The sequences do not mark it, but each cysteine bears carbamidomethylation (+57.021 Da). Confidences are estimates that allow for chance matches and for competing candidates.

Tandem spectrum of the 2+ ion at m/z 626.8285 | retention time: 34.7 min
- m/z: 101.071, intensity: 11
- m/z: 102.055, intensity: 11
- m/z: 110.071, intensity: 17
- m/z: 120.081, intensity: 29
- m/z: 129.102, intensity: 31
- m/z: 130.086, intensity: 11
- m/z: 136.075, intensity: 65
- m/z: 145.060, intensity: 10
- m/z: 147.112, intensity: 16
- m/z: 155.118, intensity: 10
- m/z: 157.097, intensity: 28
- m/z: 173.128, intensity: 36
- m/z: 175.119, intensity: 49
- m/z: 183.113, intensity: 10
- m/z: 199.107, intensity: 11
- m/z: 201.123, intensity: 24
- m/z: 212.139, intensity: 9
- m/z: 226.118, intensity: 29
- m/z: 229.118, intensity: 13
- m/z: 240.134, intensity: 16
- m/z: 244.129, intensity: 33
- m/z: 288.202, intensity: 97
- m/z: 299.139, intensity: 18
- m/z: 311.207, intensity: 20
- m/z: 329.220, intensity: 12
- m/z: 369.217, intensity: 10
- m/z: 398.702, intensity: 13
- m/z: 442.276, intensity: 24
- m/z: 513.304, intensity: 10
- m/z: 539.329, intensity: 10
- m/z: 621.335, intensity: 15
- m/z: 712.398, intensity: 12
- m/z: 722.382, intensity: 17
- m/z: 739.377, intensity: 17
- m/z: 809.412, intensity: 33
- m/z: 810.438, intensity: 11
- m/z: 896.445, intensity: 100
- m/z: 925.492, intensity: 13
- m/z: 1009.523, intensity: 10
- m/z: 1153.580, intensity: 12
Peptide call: VGSISSTAFDIR (confidence 99%)
Elemental formula: C54H89N15O19
Theoretical neutral mass: 1251.6459 Da
Bonds covered: 9 of 11
From protein: Clustered mitochondria protein homolog (CLUH, O75153)
Precursor neutral mass: 1251.642 Da
Residues the ladder does not order: A8-D10
Peak annotations:
y1: 175.119
y2: 288.202
y5: 621.335
y6: 722.382
y7: 809.412
y8: 896.445
y9: 1009.523
y11: 1153.580
b2: 157.097
b3: 244.129
b3-H2O: 226.118
a2: 129.102
internal-GS: 145.060
internal-SI-CO: 173.128
internal-SI-H2O: 183.113
internal-SI: 201.123
internal-DI: 229.118
Imm-F: 120.081

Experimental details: Species sampled: Homo sapiens. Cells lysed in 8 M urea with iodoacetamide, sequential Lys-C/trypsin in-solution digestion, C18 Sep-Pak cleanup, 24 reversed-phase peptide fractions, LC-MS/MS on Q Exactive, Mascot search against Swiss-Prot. Recorded for this sample: run type: fraction series; strain: HCCLM3; material: cells; health: hepatocellular carcinoma; method: Q Exactive, data-dependent LC-MS/MS. Fragmentation type: HCD.